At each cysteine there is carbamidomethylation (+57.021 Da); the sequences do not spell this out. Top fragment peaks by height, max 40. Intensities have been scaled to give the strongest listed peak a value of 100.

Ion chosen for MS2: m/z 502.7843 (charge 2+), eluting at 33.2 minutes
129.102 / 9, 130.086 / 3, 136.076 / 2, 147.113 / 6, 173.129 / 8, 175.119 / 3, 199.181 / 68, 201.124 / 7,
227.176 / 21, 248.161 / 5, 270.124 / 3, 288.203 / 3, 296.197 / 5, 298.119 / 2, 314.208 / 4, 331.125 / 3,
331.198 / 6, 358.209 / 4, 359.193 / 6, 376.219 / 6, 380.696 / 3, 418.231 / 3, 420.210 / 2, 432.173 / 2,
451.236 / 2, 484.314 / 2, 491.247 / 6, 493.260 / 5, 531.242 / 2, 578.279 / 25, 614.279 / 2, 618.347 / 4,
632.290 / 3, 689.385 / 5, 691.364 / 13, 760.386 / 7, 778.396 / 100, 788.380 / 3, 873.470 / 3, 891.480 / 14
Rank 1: LLSLSDQTK [99%]
PTMs: none; Intensity explained: 86%; Protein match: Chromosome-partitioning protein ParB (parB, A0AA86DYS5); Position in protein: 168-176; Species: Sulfurospirillum multivorans; Measured neutral mass: 1003.554 Da; Residues the ladder does not order: none
Assignments:
ion	m/z
y1-H2O	129.102
y1-NH3	130.086
y1	147.113
LS-CO internal	173.129
a2	199.181
LS internal	201.124
b2	227.176
y2	248.161
b3-H2O	296.197
b3	314.208
SDQ internal	331.125
y3-H2O	358.209
y3-NH3	359.193
y3	376.219
y7-H2O(2+)	380.696
SDQT internal	432.173
y4	491.247
y5	578.279
y6	691.364
y7-H2O	760.386
y7	778.396
y8-H2O	873.470
y8	891.480

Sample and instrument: Organisms in this study: Sulfurospirillum multivorans and Sulfurospirillum cavolei NBRC 109482. Experimental condition: material: cells; extract: crude extract, short SDS gel cleanup. Protease for the digest: trypsin. Fragmentation: HCD; instrument: Orbitrap Fusion.